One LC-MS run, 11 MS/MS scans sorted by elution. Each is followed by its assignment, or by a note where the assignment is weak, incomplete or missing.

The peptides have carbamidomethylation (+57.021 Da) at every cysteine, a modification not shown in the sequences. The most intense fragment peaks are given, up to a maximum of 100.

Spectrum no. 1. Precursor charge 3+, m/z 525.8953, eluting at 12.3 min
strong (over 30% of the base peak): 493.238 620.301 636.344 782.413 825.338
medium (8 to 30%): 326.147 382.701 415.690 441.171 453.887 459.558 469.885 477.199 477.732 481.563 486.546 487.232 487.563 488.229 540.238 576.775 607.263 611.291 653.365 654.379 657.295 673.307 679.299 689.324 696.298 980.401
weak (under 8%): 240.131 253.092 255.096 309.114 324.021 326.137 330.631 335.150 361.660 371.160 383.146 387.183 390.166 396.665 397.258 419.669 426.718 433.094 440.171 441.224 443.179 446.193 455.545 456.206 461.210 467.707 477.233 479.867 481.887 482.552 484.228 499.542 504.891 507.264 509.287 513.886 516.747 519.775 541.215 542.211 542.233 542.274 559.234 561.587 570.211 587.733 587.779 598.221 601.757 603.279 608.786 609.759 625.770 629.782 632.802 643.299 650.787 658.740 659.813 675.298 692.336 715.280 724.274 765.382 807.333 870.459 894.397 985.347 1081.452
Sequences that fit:
  THSDVSS(+79.97)EQQHLK | 0.55
  THSDVS(+79.97)SEQQHLK | 0.45
Peak labels, assuming the first: y3 = 397.258, y5 = 653.365, y6 = 782.413, y10^2+ = 625.770, b3 = 326.147, b4 = 441.171, b5 = 540.238, b11^2+ = 658.740, b12^2+ = 715.280, y5-17 = 636.344, y6-17 = 765.382, y6-18^2+ = 382.701, y10-98^2+ = 576.775, y11-98^2+ = 620.301, b7-98 = 696.298, b8-98 = 825.338, b9-98^2+ = 477.199, b10-98 = 1081.452, b11-98^2+ = 609.759, precursor-98^3+ = 493.238, QQHL internal = 507.264

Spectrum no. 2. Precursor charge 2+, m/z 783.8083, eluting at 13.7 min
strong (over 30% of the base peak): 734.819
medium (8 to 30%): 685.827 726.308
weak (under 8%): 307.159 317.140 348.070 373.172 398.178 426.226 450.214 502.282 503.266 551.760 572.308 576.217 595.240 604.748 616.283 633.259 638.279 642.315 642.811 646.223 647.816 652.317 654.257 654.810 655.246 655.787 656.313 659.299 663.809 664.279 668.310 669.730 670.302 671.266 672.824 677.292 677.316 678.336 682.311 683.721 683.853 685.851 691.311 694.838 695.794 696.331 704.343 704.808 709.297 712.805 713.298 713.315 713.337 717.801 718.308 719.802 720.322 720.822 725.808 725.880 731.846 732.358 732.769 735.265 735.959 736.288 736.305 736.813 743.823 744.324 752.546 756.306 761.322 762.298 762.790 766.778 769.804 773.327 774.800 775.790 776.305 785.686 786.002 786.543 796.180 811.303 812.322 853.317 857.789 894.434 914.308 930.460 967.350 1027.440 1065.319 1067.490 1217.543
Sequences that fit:
  DRTS(+79.97)RDSS(+79.97)PVMR | 0.50
  DRT(+79.97)SRDSS(+79.97)PVMR | 0.20
  DRTS(+79.97)RDS(+79.97)SPVMR | 0.10
Peak labels, assuming the first: y4 = 502.282, y6 = 756.306, y8 = 1027.440, y11^2+ = 726.308, b6 = 811.303, b8 = 1065.319, y7-18 = 853.317, y11-98^2+ = 677.316, b6-98 = 713.337, b8-98 = 967.350, precursor-98^2+ = 734.819, precursor-18^2+ = 774.800

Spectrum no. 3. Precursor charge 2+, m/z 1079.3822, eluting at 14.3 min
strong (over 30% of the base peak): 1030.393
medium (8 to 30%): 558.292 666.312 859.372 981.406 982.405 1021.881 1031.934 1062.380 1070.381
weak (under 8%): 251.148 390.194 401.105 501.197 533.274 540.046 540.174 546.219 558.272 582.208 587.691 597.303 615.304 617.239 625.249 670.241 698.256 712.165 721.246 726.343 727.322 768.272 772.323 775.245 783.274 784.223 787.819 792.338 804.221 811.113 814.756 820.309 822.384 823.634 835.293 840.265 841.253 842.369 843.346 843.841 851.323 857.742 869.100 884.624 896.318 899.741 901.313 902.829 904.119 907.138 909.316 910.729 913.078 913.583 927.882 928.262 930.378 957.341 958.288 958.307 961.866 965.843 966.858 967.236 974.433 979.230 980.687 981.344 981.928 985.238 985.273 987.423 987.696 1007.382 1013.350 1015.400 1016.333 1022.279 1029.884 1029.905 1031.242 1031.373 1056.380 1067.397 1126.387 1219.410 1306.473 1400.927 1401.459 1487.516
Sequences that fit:
  HIVSNDSS(+79.97)DS(+79.97)DDESHEPK | 0.40
  HIVSNDS(+79.97)SDS(+79.97)DDESHEPK | 0.30
  HIVSNDS(+79.97)S(+79.97)DSDDESHEPK | 0.10
Peak labels, assuming the first: y5 = 597.303, y6 = 726.343, b2 = 251.148, b6 = 666.312, y17-98^2+ = 961.866, b5-18 = 533.274, b8-98 = 822.384, b11-98 = 1219.410, b17-98^2+ = 957.341, precursor-98^2+ = 1030.393, precursor-18^2+ = 1070.381

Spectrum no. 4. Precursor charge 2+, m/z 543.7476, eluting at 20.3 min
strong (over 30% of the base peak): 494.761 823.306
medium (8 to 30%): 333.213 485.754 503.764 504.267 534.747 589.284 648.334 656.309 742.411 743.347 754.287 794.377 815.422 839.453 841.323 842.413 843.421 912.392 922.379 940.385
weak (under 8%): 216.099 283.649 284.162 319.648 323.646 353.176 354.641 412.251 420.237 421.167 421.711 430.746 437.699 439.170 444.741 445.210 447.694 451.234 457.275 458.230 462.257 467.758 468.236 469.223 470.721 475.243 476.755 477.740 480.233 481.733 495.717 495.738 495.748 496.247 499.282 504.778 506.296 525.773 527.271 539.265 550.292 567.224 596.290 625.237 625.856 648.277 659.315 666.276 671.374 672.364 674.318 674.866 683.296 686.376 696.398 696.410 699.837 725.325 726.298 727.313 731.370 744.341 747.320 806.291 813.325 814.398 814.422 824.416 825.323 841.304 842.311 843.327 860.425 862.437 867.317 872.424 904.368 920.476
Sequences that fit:
  TRT(+79.97)WESVK | 0.80
  T(+79.97)RTWESVK | 0.15
Peak labels, assuming the first: y3 = 333.213, y4 = 462.257, y5 = 648.334, b3 = 439.170, b4 = 625.237, b5 = 754.287, b6 = 841.323, b6^2+ = 421.167, b7 = 940.385, y6-98 = 731.370, b4-98 = 527.271, b5-98 = 656.309, b6-98 = 743.347, b6-18 = 823.306, b7-98 = 842.413, b7-18 = 922.379, b7-98^2+ = 421.711, a5 = 726.298, a6 = 813.325, a7 = 912.392, precursor-98^2+ = 494.761, precursor-18^2+ = 534.747, b7-98 M+1 = 843.421

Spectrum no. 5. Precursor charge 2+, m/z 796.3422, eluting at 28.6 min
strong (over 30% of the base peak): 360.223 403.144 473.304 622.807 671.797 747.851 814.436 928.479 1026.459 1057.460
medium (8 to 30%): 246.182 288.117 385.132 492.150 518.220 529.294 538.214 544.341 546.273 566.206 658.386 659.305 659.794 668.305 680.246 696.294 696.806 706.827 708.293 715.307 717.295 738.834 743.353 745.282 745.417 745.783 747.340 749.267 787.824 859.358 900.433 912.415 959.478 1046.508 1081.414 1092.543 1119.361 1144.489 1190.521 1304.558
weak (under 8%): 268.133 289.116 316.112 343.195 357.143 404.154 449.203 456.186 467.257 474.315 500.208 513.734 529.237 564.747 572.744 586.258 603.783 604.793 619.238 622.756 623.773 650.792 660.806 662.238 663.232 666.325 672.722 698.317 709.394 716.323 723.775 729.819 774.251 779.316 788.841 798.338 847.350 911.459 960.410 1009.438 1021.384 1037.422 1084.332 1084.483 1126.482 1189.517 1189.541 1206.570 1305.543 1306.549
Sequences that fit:
  SAEDYNS(+79.97)SNALNVK | 0.85
  SAEDYNSS(+79.97)NALNVK | 0.10
Order taken from the database: S1-A2, V13-K14
Peak labels, assuming the first: y2 = 246.182, y3 = 360.223, y4 = 473.304, y5 = 544.341, y6 = 658.386, y7 = 745.417, y8 = 912.415, y9 = 1026.459, y9^2+ = 513.734, y10 = 1189.517, y11 = 1304.558, y12^2+ = 717.295, b3 = 288.117, b4 = 403.144, b5 = 566.206, b6 = 680.246, b10 = 1119.361, y3-17 = 343.195, y8-98 = 814.436, y9-98 = 928.479, y9-17 = 1009.438, y10-98^2+ = 546.273, y10-18^2+ = 586.258, y11-98 = 1206.570, y11-98^2+ = 603.783, y12-98^2+ = 668.305, y12-18^2+ = 708.293, b4-18 = 385.132, b6-18 = 662.238, b6-17 = 663.232, b7-98 = 749.267, b10-98 = 1021.384, a5 = 538.214, precursor-98^2+ = 747.340, precursor-17^2+ = 787.824, AED internal = 316.112

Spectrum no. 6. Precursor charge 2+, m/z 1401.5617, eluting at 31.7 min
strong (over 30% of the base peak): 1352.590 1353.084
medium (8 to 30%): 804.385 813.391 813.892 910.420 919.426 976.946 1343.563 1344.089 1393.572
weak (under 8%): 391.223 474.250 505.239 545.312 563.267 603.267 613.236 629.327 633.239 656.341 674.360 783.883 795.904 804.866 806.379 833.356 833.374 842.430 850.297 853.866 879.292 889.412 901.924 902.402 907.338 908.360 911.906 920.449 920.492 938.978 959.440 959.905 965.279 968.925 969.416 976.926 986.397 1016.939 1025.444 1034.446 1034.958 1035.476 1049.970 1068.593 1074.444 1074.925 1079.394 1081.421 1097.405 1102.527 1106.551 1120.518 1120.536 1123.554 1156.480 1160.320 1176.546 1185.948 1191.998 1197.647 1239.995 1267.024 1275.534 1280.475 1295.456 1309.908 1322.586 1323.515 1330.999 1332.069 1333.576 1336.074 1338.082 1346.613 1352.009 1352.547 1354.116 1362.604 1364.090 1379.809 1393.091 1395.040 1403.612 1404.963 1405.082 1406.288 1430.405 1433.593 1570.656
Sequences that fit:
  FTGS(+79.97)FDDDPDPHRDPYGEEVDRR | 0.65
  FT(+79.97)GSFDDDPDPHRDPYGEEVDRR | 0.25
Peak labels, assuming the first: y4 = 545.312, y5 = 674.360, y9 = 1120.536, y13^2+ = 813.391, y15^2+ = 919.426, y16^2+ = 976.946, y17^2+ = 1034.446, b8 = 965.279, y5-18 = 656.341, y9-18 = 1102.527, y13-18^2+ = 804.385, y13-17^2+ = 804.866, y15-18^2+ = 910.420, y17-18^2+ = 1025.444, y19-18^2+ = 1156.480, y20-18^2+ = 1239.995, b10-98 = 1079.394, precursor-98^2+ = 1352.590, y13^2+ M+1 = 813.892, precursor-98^2+ M+1 = 1353.084

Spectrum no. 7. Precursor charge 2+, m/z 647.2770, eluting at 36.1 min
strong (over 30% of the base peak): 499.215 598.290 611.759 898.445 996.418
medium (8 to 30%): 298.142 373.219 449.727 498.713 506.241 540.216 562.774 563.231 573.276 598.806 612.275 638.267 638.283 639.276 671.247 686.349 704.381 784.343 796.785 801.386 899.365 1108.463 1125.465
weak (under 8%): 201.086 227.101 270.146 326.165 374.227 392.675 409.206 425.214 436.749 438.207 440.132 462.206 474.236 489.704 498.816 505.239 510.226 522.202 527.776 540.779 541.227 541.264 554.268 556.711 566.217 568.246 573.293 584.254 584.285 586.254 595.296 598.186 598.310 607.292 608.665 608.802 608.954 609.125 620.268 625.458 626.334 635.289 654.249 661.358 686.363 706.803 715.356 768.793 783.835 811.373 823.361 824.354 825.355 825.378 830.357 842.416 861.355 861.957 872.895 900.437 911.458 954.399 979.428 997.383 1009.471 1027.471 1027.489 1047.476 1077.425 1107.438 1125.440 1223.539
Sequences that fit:
  APEPDLMS(+79.97)PTR | 0.99
Order taken from the database: P9-R11
Peak labels: y3 = 373.219, y4 = 540.216, y5 = 671.247, y6 = 784.343, y6^2+ = 392.675, y7 = 899.365, y8 = 996.418, y8^2+ = 498.713, y9 = 1125.465, y9^2+ = 563.231, y10^2+ = 611.759, b3 = 298.142, b5 = 510.226, y4-18 = 522.202, y5-98 = 573.276, y6-98 = 686.363, y7-98 = 801.386, y8-98 = 898.445, y8-98^2+ = 449.727, y8-18^2+ = 489.704, y9-98 = 1027.489, y9-18 = 1107.438, y10-98^2+ = 562.774, b8-98 = 823.361, a3 = 270.146, precursor-98^2+ = 598.290, precursor-18^2+ = 638.283, PE internal = 227.101

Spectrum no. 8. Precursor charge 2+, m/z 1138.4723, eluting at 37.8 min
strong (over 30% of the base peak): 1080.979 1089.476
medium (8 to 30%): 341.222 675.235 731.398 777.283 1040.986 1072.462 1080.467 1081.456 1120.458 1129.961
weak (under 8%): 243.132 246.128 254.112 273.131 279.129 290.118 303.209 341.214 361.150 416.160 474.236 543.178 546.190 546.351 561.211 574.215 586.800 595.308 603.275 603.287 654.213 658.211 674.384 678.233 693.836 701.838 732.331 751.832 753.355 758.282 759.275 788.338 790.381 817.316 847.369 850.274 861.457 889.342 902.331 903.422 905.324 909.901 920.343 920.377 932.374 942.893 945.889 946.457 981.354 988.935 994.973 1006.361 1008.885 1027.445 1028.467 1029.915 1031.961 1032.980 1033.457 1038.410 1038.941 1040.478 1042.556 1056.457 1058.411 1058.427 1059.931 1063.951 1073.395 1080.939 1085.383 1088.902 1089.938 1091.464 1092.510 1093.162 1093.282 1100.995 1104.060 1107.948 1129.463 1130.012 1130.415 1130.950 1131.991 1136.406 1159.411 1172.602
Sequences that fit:
  DSGNWDTSGSELS(+79.97)EGELEKR | 0.90
Order taken from the database: S2-D6, T7-G9, S10-E11, S13-E14, E16-E18, K19-R20
Peak labels: y2 = 303.209, y5 = 674.384, y6 = 731.398, y8 = 1027.445, y19^2+ = 1080.939, b6 = 675.235, b9 = 920.343, b11 = 1136.406, y9-98 = 1042.556, y13-98^2+ = 701.838, y16-18^2+ = 942.893, y19-98^2+ = 1031.961, y19-17^2+ = 1072.462, b5-17 = 543.178, b6-17 = 658.211, b7-18 = 758.282, b9-18 = 902.331, precursor-98^2+ = 1089.476, precursor-18^2+ = 1129.463, precursor-17^2+ = 1129.961

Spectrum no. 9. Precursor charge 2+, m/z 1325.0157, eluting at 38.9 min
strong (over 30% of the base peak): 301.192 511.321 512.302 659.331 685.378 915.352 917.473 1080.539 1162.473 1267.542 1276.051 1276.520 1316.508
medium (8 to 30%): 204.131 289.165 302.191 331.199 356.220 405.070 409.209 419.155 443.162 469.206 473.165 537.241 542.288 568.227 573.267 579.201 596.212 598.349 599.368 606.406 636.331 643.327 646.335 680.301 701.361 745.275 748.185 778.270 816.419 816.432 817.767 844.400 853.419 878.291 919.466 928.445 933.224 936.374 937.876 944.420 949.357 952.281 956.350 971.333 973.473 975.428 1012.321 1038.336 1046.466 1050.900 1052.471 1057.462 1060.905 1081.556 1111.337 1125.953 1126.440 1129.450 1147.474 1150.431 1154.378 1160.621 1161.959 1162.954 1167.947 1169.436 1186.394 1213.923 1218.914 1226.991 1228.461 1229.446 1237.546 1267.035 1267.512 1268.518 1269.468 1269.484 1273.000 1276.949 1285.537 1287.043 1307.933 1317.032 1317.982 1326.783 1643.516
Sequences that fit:
  LDSSEMDHS(+79.97)ENEDYTMSSPLPGK | 0.98
Order taken from the database: L1-D7, S9-D13, P19-L20, G22-K23
Peak labels: y2 = 204.131, y3 = 301.192, y5 = 511.321, y6 = 598.349, y7 = 685.378, y8 = 816.432, y9 = 917.473, y10 = 1080.539, y16^2+ = 936.374, b8 = 915.352, y18-17^2+ = 1050.900, y21-98^2+ = 1161.959, b20-98^2+ = 1125.953, precursor-98^2+ = 1276.051, precursor-17^2+ = 1316.508

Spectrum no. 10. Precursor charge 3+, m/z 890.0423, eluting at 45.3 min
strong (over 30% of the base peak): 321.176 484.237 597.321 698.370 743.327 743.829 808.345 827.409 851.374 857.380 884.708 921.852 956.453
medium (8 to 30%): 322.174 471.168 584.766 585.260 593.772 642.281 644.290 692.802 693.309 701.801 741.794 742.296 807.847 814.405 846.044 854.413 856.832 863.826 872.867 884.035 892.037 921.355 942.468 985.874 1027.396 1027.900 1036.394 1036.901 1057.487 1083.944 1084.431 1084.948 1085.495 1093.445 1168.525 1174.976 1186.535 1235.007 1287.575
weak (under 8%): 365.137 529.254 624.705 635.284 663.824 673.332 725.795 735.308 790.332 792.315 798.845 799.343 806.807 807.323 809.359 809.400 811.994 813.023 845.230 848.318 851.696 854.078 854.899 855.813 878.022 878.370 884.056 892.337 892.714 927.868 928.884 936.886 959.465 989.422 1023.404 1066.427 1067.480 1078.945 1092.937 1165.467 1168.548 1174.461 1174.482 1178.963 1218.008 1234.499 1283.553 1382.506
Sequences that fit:
  SLLSHEFQDETDT(+79.97)EEETLYSSK | 0.98
Order taken from the database: S1-L2, L3-F7, S21-K22
Peak labels: y3 = 321.176, y4 = 484.237, y5 = 597.321, y6 = 698.370, y7 = 827.409, y8 = 956.453, y9 = 1085.495, y12^2+ = 741.794, y14^2+ = 863.826, y15^2+ = 927.868, y20^2+ = 1234.499, b7 = 814.405, b8 = 942.468, b9 = 1057.487, b9^2+ = 529.254, b10 = 1186.535, b10^2+ = 593.772, b11 = 1287.575, b11^2+ = 644.290, b12^2+ = 701.801, b13^2+ = 792.315, b14^2+ = 856.832, b15^2+ = 921.355, b16^2+ = 985.874, b17^2+ = 1036.394, b18^2+ = 1092.937, b19^2+ = 1174.482, b20^2+ = 1218.008, y7-18 = 809.400, y9-18 = 1067.480, y10-98 = 1168.548, y11-98 = 1283.553, y11-98^2+ = 642.281, b10-18 = 1168.525, b10-18^2+ = 584.766, b10-17^2+ = 585.260, b11-18^2+ = 635.284, b12-18^2+ = 692.802, b13-98^2+ = 743.327, b14-98^2+ = 807.847, b14-17^2+ = 848.318, b16-98^2+ = 936.886, b17-18^2+ = 1027.396, b17-17^2+ = 1027.900, b18-18^2+ = 1083.944, b18-17^2+ = 1084.431, b19-18^2+ = 1165.467, precursor-98^3+ = 857.380, precursor-18^3+ = 884.035, b12-18^2+ M+1 = 693.309, y12^2+ M+1 = 742.296, b13-98^2+ M+1 = 743.829, b14-98^2+ M+1 = 808.345, b15^2+ M+1 = 921.852, b17^2+ M+1 = 1036.901, b19^2+ M+1 = 1174.976, y20^2+ M+1 = 1235.007

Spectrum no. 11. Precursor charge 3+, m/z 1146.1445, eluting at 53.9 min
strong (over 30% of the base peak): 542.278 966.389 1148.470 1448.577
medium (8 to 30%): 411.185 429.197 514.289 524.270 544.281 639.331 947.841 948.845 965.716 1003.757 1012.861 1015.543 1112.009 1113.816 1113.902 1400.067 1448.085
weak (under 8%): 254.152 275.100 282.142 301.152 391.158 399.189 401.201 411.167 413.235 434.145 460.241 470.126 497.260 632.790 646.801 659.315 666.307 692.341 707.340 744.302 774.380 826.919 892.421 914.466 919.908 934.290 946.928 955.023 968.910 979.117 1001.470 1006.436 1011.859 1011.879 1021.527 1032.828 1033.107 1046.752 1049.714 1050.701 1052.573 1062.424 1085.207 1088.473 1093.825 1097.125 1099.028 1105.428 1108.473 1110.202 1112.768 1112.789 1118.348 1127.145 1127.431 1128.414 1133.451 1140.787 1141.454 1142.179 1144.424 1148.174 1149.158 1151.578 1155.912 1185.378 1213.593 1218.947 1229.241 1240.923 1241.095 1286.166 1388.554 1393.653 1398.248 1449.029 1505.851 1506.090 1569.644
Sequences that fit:
  EGLELPPEGVYMVQPQGCS(+79.97)DEEDHAEEPSK | 0.75
  EGLELPPEGVYMVQPQGCSDEEDHAEEPS(+79.97)K | 0.10
Peak labels, assuming the first: y4 = 460.241, y7^2+ = 399.189, y16^2+ = 947.841, y17^2+ = 1011.879, y25^2+ = 1448.085, b4 = 429.197, b5 = 542.278, b6 = 639.331, b10 = 1021.527, b3-18 = 282.142, b4-18 = 411.185, b5-18 = 524.270, a4 = 401.201, a5 = 514.289, GLEL internal = 413.235, y25^2+ M+1 = 1448.577

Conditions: The sample comes from Homo sapiens. Proteolysis was carried out with trypsin. Instrument = autoflex.